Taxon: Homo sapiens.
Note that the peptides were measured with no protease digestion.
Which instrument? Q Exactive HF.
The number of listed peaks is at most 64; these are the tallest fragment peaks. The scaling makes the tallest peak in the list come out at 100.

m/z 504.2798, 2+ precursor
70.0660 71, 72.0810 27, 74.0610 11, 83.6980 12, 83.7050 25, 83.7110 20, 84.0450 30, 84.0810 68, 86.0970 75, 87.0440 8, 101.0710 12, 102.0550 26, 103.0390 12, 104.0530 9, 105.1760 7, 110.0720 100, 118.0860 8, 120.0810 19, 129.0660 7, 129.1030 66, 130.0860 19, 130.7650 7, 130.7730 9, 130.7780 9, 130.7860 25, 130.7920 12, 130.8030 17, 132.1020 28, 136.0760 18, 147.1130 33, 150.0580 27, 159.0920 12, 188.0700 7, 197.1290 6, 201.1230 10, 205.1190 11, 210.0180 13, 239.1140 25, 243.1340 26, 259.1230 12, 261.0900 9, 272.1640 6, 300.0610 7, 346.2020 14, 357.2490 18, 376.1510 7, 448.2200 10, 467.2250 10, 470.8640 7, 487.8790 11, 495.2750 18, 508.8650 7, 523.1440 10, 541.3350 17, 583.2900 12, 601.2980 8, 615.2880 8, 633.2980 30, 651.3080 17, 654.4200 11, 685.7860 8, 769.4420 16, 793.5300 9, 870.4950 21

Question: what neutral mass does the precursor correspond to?
Mass (neutral) 1006.545 Da, computed as (m/z − 1.00728) × 2.

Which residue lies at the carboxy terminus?
Lysine [K].

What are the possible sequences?
* HTDLPSPLK | firm

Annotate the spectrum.
147.11,y1
357.25,y3
541.34,y5
654.42,y6
769.44,y7
870.50,y8
239.11,b2
467.23,b4
651.31,b6
129.10,y1-H2O
130.09,y1-NH3
633.30,b6-H2O
495.28,precursor-H2O²⁺
70.07,imm(P)
74.06,imm(T)
84.08,imm(K-NH3)
86.10,imm(L/I)
110.07,imm(H)

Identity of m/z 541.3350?
m/z 541.3350 represents y5, namely the last 5 residues (PSPLK), charge 1+.

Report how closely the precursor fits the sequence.
With a calculated m/z of 504.2796, the error comes to +0.3 ppm.

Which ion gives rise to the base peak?
The signal at m/z 110.0720 corresponds to imm(H), namely the immonium ion of histidine.

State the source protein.
Immunoglobulin heavy constant mu (IGHM, P01871), residues 307 to 315 (shared; other genes: 1).